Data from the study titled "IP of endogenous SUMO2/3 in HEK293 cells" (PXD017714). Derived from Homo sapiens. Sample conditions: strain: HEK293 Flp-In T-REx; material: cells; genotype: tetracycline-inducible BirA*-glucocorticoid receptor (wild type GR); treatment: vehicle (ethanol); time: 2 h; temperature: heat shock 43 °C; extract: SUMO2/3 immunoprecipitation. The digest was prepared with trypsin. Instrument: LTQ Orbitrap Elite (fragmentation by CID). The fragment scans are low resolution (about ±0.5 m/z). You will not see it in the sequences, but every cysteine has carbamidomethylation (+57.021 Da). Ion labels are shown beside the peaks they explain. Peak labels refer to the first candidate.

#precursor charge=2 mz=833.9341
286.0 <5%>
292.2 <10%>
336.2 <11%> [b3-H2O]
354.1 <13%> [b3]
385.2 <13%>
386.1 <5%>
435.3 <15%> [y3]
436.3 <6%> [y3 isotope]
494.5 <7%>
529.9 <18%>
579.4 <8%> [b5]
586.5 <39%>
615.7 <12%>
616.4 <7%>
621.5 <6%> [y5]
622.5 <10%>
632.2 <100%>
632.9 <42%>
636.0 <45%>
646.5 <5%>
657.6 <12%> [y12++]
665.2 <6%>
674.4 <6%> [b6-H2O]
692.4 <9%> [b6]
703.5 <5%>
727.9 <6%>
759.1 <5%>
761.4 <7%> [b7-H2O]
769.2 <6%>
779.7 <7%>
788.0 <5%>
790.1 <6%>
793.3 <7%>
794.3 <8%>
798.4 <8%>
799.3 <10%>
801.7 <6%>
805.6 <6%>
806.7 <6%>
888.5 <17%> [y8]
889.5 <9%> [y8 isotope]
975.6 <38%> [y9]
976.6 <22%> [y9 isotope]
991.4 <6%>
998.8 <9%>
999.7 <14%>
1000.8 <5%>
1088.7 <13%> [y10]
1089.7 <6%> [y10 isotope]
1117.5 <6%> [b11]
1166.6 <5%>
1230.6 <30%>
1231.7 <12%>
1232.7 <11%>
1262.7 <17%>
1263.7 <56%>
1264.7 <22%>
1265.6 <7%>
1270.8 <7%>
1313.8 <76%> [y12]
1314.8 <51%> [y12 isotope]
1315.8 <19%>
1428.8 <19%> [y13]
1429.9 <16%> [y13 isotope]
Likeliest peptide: HTDPQISGPLADLFR
Estimated probability: 0.99
Chemical formula: C74H115N21O23 | Calculated mass: 1665.8475 Da | Intensity explained: 37% | Organism: Homo sapiens | Precursor neutral mass: 1665.854 Da